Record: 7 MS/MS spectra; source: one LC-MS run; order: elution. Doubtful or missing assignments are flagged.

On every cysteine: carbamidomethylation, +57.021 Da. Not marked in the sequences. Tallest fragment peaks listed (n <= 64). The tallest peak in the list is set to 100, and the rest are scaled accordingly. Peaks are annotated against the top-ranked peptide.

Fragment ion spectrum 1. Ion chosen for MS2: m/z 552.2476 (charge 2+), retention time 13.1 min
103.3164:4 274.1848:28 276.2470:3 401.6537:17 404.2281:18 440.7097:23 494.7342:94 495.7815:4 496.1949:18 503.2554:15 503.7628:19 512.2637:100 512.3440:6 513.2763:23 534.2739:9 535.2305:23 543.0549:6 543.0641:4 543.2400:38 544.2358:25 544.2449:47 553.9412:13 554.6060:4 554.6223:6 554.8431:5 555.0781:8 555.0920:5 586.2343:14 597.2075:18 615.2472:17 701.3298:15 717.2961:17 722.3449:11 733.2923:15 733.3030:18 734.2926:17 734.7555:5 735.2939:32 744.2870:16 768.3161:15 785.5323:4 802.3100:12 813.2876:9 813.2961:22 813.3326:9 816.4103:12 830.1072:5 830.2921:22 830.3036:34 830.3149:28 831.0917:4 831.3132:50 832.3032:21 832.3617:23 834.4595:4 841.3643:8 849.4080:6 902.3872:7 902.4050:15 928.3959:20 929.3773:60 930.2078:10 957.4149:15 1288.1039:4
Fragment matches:
- 274.1848: y2
- 494.7342: y7 2+
- 503.2554: p-H3PO4 2+
- 543.2400: p-H2O 2+
- 586.2343: int RVY(ph)S
- 597.2075: b4-NH3
- 733.2923: y5
- 802.3100: a6
- 813.2876: b6-NH3
- 830.3036: b6
- 832.3617: y6
- 929.3773: b7
Shortlist:
  DRVY(ph)SEVR, 98%
PTMs: phosphorylation on Y4
Calculated monoisotopic mass: 1102.4808 Da
Error: -0.2 ppm
Organism: Homo sapiens

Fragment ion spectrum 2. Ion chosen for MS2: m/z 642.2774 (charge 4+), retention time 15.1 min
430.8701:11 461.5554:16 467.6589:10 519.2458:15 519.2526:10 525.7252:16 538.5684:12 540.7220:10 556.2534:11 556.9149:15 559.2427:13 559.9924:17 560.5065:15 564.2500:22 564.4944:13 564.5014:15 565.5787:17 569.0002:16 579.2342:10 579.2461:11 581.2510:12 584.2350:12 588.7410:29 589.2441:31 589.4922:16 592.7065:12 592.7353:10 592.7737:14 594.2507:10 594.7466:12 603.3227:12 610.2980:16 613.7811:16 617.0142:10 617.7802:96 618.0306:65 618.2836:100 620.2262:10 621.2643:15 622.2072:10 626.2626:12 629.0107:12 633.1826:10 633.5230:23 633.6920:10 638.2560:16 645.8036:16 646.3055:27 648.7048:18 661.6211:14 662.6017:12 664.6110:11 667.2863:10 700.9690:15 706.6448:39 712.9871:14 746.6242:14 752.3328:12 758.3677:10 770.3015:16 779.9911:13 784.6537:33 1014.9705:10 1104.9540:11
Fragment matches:
- 525.7252: b9 2+
- 581.2510: b10-NH3 2+
- 588.7410: y20 4+
- 617.0142: y21 4+
- 617.7802: p-H3PO4 4+
- 618.0306: p-H3PO4 4+ 13C
- 618.2836: p-H3PO4 4+ 13C2
- 626.2626: y11 2+
- 645.8036: y12-H3PO4 2+
- 758.3677: y7-NH3
- 784.6537: y20 3+
- 1104.9540: b20-H3PO4 2+
Shortlist:
  TLHTEDTDHQHTAS(ph)HGEEEALK, 45%
  TLHTEDTDHQHT(ph)ASHGEEEALK, 10%
These differ only in where the modification sits.

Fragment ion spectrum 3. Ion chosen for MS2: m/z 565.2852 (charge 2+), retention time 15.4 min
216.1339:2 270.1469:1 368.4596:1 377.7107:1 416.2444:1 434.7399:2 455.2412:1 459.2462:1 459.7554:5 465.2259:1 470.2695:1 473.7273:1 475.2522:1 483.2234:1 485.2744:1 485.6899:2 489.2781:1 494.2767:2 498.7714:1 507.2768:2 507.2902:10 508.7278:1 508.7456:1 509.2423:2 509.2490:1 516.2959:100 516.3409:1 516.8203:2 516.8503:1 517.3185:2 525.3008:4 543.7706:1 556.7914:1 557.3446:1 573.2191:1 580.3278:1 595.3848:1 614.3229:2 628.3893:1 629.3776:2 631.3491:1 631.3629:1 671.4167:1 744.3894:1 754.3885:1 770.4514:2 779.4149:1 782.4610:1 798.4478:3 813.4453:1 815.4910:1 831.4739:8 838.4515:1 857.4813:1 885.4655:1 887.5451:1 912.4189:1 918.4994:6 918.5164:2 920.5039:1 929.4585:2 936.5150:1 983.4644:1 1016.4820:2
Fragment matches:
- 216.1339: y2-H2O
- 270.1469: b3-H2O
- 416.2444: y8-H3PO4 2+
- 459.7554: y9-H3PO4 2+
- 465.2259: y8 2+
- 475.2522: y5-H3PO4
- 483.2234: b9-H2O 2+
- 508.7456: y9 2+
- 509.2490: y9 2+ 13C
- 516.2959: p-H3PO4 2+
- 557.3446: b5
- 573.2191: y5
- 628.3893: b6
- 631.3491: y6-H3PO4
- 798.4478: b8-H3PO4
- 831.4739: y8-H3PO4
- 885.4655: b9-H3PO4
- 912.4189: y8-NH3
- 918.4994: y9-H3PO4
- 929.4585: y8
- 983.4644: b9
- 1016.4820: y9
Shortlist:
  LSSLRAS(ph)TSK, 45%
  LSSLRASTS(ph)K, 35%
  LSSLRAST(ph)SK, 15%
These differ only in where the modification sits.
Organism: Homo sapiens

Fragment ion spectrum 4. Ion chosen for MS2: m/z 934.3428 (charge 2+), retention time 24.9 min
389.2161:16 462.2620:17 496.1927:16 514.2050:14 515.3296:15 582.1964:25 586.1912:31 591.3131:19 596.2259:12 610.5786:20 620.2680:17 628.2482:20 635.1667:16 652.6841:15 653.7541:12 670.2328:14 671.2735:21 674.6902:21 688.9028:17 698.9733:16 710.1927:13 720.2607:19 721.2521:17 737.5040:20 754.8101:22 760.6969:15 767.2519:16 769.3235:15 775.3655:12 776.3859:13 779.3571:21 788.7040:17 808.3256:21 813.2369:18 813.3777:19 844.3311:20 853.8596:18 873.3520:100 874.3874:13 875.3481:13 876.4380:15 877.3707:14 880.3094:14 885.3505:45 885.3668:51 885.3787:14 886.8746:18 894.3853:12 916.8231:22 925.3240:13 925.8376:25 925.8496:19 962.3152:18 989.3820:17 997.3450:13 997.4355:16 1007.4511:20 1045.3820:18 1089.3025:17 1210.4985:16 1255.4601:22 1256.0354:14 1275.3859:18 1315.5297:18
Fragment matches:
- 389.2161: y4
- 514.2050: y10-H2O 2+
- 653.7541: y12 2+
- 775.3655: y8-H3PO4
- 873.3520: y8
- 880.3094: b10
- 885.3505: p-H3PO4 2+
- 925.3240: p-H2O 2+
- 925.8376: p-NH3 2+
- 1045.3820: y10
- 1255.4601: b13
Shortlist:
  MGGGGAMNM(ox)GDPYGS(ph)GGQK, 45%
  MGGGGAM(ox)NMGDPYGS(ph)GGQK, 35%
  M(ox)GGGGAMNMGDPYGS(ph)GGQK, 10%
These differ only in where the modification sits.
Organism: Homo sapiens

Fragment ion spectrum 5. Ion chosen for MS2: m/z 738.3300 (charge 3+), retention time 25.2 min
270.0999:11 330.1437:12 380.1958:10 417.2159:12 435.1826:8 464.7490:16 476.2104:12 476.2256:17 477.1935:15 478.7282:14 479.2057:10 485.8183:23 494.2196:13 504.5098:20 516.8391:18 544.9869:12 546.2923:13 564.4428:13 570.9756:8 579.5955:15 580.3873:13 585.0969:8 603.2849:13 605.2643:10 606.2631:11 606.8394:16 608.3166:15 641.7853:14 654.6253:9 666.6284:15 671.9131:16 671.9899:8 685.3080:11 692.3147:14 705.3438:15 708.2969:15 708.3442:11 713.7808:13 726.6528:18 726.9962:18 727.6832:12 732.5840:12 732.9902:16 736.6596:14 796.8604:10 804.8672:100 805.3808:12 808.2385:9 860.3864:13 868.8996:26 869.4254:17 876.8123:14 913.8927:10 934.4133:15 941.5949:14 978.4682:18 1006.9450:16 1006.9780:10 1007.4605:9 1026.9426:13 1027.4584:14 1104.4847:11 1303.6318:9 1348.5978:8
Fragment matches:
- 330.1437: b3-H2O
- 477.1935: b4
- 605.2643: b5
- 641.7853: y11 2+
- 692.3147: y12 2+
- 804.8672: y14 2+
- 860.3864: y15-NH3 2+
- 868.8996: y15 2+
- 1006.9450: y17 2+
- 1007.4605: y8
Shortlist:
  EAFEQPQTSSTPPRDLDS(ph)K, 80%
  EAFEQPQTSST(ph)PPRDLDSK, 5%
These differ only in where the modification sits.
Organism: Homo sapiens

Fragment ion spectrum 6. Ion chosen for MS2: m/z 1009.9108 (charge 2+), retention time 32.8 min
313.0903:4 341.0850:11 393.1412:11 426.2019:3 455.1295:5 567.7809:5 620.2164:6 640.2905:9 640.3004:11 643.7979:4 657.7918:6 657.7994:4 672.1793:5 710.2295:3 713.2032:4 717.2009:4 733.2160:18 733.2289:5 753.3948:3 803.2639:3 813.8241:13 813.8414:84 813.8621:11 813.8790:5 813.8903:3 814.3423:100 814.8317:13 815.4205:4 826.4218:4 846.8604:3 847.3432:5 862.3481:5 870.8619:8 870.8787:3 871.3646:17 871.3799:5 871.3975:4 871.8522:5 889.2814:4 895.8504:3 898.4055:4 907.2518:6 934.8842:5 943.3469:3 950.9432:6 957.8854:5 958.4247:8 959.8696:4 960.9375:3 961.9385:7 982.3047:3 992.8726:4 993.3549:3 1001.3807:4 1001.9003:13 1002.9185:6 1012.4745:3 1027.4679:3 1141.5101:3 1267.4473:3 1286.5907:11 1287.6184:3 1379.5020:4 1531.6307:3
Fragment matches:
- 393.1412: b3
- 455.1295: int NPY(ph)
- 640.2905: y5
- 643.7979: y11 2+
- 733.2289: b5
- 803.2639: int PY(ph)PYSD
- 813.8414: y13 2+
- 862.3481: y14-NH3 2+
- 870.8619: y14 2+
- 1286.5907: y11
Shortlist:
  DYNPY(ph)PYSDAINTYDK, 90%
PTMs: phosphorylation on Y5
Calculated monoisotopic mass: 2017.7983 Da
Error: +4.3 ppm
Organism: Homo sapiens

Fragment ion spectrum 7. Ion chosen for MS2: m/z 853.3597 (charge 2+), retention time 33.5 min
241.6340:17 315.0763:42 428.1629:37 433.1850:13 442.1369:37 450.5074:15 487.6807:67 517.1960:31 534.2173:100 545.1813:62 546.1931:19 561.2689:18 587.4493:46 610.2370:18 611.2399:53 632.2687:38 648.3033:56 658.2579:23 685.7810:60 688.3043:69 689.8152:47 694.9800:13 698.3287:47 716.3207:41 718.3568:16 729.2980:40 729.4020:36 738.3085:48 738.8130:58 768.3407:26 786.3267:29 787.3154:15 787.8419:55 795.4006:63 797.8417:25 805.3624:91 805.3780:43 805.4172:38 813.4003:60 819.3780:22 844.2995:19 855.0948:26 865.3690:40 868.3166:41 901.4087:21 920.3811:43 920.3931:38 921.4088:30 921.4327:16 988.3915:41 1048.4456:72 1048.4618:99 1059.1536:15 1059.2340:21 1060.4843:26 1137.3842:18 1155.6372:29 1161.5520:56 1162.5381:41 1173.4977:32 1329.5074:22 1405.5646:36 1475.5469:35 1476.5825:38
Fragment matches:
- 517.1960: y4-NH3
- 534.2173: y4
- 545.1813: b4
- 658.2579: b5
- 729.2980: y12-H2O 2+
- 738.3085: y12 2+
- 738.8130: y12 2+ 13C
- 786.3267: b6
- 787.8419: y13 2+
- 805.3624: y7
- 920.3931: y8
- 988.3915: b8
- 1048.4618: y9
- 1161.5520: y10
Shortlist:
  MVAY(ph)LQDSALDDER, 99%
PTMs: phosphorylation on Y4
Calculated monoisotopic mass: 1704.7066 Da
Error: -1.0 ppm
Organism: Homo sapiens

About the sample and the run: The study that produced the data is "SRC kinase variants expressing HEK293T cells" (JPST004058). Taxon: Homo sapiens. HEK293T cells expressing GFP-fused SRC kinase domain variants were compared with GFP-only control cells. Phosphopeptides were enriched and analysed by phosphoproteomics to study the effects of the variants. Conditions of this sample: strain: HEK293T; material: cell lysate; extract: TiO2 phosphopeptide enrichment. For digestion, trypsin was used.